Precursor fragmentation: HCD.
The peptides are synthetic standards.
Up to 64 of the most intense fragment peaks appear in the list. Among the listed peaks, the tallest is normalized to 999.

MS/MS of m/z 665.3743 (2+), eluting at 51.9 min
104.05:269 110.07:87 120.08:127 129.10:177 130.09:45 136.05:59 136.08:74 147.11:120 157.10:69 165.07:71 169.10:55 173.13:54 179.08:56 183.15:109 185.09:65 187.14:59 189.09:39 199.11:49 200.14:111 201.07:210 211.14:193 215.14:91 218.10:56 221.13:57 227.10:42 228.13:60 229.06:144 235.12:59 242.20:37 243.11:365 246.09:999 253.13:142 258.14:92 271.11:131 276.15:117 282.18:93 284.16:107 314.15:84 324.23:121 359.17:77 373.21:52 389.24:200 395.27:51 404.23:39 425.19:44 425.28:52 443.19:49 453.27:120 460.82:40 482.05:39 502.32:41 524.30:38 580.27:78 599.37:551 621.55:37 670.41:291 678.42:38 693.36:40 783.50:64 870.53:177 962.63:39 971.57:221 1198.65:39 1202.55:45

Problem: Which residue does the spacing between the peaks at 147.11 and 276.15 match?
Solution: With a residue mass of 129.04, glutamate (E) matches the gap of 129.04.

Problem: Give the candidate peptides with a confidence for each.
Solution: MNITSIAPLLEK
Estimated probability: 0.99

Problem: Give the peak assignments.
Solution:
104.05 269 imm M
110.07 87 unknown
120.08 127 unknown
129.10 177 y1-H2O+
130.09 45 y1-NH3+
136.05 59 unknown
136.08 74 unknown
147.11 120 y1+
157.10 69 unknown
165.07 71 unknown
169.10 55 int. AP
173.13 54 unknown
179.08 56 unknown
183.15 109 int. PL-CO
185.09 65 unknown
187.14 59 int. IT-CO
189.09 39 int. TS
199.11 49 unknown
200.14 111 int. NI-CO
201.07 210 unknown
211.14 193 int. PL
215.14 91 int. IT
218.10 56 a2+
221.13 57 unknown
227.10 42 unknown
228.13 60 int. NI
229.06 144 b2-NH3+
235.12 59 unknown
242.20 37 unknown
243.11 365 unknown
246.09 999 b2+
253.13 142 unknown
258.14 92 y2-H2O+
271.11 131 unknown
276.15 117 y2+
282.18 93 int. IAP
284.16 107 unknown
314.15 84 unknown
324.23 121 int. PLL
359.17 77 b3+
373.21 52 int. TSIA
389.24 200 y3+
395.27 51 int. IAPL
404.23 39 unknown
425.19 44 unknown
425.28 52 unknown
443.19 49 b4-NH3+
453.27 120 int. PLLE
460.82 40 unknown
482.05 39 unknown
502.32 41 y4+
524.30 38 unknown
580.27 78 unknown
599.37 551 y5+
621.55 37 unknown
670.41 291 y6+
678.42 38 unknown
693.36 40 unknown
783.50 64 y7+
870.53 177 y8+
962.63 39 unknown
971.57 221 y9+
1198.65 39 unknown
1202.55 45 unknown

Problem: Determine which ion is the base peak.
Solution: m/z 246.09 represents b2+, namely the first 2 residues (MN), charge 1+.

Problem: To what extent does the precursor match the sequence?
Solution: The mass error is -2.5 ppm, as the calculated m/z is 665.3760.

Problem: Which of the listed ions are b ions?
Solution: b2 and b3.

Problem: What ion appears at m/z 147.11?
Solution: m/z 147.11 corresponds to y1+, i.e. the last residue (K), charge 1+.